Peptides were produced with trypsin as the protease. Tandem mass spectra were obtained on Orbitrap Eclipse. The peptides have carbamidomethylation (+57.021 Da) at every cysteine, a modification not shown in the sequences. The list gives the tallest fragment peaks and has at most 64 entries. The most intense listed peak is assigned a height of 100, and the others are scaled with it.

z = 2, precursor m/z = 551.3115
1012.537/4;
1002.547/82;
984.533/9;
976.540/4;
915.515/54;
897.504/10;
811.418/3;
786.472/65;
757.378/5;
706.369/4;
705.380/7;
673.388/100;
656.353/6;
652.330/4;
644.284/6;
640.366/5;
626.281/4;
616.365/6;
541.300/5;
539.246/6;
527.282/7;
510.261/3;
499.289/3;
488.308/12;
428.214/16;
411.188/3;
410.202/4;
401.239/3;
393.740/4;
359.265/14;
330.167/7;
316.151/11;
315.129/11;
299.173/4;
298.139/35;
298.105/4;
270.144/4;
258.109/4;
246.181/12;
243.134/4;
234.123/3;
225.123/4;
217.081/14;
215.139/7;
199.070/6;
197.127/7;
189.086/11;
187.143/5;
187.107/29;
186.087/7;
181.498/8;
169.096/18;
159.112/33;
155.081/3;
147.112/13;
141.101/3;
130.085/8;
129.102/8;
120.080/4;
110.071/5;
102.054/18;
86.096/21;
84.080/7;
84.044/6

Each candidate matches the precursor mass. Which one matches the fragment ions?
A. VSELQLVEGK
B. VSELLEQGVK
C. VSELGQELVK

Answer: C

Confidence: 99%
Identified fragments:
y1 147.112
y2 246.181
y3 359.265
y4 488.308
y5 616.365
y6 673.388
y7 786.472
y7++ 393.740
y8 915.515
y9 1002.547
b2 187.107
b3 316.151
y1-H2O 129.102
y1-NH3 130.085
y8-H2O 897.504
y9-H2O 984.533
b2-H2O 169.096
b3-H2O 298.139
a2 159.112
internal GQ 186.087
internal SE-CO 189.086
internal SE-H2O 199.070
internal EL-CO 215.139
internal SE 217.081
internal EL-H2O 225.123
internal EL 243.134
internal QE 258.109
internal LGQ 299.173
internal GQE 315.129
internal SEL 330.167
internal ELGQ 428.214
imm E-H2O 84.044
imm K-NH3 84.080
imm L/I 86.096
imm E 102.054